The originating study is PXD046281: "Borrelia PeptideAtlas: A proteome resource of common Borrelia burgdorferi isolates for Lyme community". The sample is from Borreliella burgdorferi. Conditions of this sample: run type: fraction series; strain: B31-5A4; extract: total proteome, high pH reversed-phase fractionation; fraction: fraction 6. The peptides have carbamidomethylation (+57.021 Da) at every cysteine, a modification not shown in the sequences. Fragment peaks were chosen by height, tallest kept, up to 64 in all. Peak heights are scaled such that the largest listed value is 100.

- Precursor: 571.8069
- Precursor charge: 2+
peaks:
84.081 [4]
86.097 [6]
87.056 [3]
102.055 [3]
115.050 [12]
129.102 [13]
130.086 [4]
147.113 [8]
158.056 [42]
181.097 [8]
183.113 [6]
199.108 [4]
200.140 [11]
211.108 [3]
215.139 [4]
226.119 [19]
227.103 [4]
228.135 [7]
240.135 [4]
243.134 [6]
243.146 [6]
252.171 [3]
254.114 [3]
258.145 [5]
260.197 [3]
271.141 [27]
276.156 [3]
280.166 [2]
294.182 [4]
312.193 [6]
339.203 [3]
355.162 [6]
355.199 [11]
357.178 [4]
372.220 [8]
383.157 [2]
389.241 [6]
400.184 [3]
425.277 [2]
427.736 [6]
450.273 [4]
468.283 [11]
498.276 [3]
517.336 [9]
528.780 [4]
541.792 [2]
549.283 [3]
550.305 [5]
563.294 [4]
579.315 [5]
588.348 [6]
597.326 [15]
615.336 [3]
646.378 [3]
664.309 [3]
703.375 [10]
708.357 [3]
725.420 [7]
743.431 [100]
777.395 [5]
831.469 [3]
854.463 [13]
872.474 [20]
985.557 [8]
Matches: {"[Acetyl]-NLEPEKLEK with an M+1 precursor": "weak", "[Acetyl]-N[Deamidated]LEPEKLEK": "very weak"}
Either deamidation, or the instrument picked a heavier isotope.
Measured neutral mass: 1141.599 Da (M+1 peak)
Labelled peaks (top candidate): y6 743.431, y7 872.474, int PEKLE 597.326, y1-H2O 129.102, y7-H2O 854.463, int PEKL 468.283, int PEK 355.199, y4 517.336, y1 147.113, y8 985.557, y6²⁺ 372.220, y6-H2O 725.420, y3 389.241, L/I immonium 86.097, y7-H2O²⁺ 427.736, y2-H2O 258.145, y1-NH3 130.086, K-NH3 immonium 84.081, E immonium 102.055, y5 646.378, y2 276.156, N immonium 87.056